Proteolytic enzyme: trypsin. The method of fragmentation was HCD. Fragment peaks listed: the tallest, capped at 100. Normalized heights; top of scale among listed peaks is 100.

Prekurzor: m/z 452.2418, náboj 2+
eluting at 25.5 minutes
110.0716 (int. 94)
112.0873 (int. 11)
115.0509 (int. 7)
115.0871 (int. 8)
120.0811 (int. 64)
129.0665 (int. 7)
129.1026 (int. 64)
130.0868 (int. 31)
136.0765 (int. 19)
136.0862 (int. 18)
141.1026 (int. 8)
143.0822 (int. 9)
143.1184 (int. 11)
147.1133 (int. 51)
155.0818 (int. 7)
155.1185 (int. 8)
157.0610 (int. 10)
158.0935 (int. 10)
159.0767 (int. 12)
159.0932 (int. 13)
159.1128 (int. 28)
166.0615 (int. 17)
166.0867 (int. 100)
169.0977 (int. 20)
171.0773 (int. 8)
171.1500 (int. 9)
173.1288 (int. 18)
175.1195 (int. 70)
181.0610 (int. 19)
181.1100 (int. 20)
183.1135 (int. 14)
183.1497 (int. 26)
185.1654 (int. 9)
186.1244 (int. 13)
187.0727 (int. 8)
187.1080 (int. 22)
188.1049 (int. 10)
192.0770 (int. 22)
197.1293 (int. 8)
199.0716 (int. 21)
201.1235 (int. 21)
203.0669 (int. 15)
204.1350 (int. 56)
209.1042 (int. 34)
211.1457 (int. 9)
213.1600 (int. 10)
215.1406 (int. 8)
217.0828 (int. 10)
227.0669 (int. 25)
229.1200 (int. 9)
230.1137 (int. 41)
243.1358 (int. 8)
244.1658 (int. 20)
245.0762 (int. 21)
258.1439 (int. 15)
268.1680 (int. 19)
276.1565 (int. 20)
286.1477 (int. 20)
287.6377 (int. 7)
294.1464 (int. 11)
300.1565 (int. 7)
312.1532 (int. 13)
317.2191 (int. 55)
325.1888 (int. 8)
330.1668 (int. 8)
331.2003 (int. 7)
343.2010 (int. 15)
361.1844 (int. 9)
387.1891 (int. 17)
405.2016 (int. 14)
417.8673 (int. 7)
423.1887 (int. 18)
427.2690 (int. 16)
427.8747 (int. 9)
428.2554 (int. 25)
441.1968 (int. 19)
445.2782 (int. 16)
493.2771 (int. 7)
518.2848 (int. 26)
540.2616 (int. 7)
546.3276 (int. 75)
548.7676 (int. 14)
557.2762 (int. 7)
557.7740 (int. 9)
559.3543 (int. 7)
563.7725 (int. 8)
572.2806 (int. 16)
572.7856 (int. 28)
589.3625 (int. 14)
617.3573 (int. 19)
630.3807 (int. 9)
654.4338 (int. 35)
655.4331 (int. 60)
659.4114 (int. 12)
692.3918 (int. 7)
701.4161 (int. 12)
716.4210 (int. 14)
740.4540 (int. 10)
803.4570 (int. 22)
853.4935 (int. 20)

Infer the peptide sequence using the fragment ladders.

Neutral mass 902.469 Da (precursor m/z 452.2418, 2+).

y series, read from the C-terminus, beginning at water plus a proton (19.018):
y1 147.1133: +128.0955 = K
y2 204.1350: +57.0217 = G
y3 317.2191: +113.0841 = L/I
y4 445.2782: +128.0591 = Q
y5 546.3276: +101.0494 = T
y6 659.4114: +113.0838 = L/I
From the last y ion up to MH+: 244.06 = a gap (could be D + E, in either order)

That gives (244.06 Da)LTQLGK; these steps do not settle the rest. L = Leu or Ile.

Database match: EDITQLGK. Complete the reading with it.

ED accounts for the 244.06 gap (calc. 244.070).
Its calculated mass is 902.471 Da, and the precursor gives 902.469.

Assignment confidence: very high
What each peak is: y1 = 147.1133, y2 = 204.1350, y3 = 317.2191, y4 = 445.2782, y5 = 546.3276, y6 = 659.4114, b2 = 245.0762, y1-H2O = 129.1026, y1-NH3 = 130.0868, y2-H2O = 186.1244, y2-NH3 = 187.1080, y4-H2O = 427.2690, y4-NH3 = 428.2554, b2-H2O = 227.0669, b4-H2O = 441.1968, a2 = 217.0828, a3 = 330.1668, ITQ-H2O internal = 325.1888, ITQ internal = 343.2010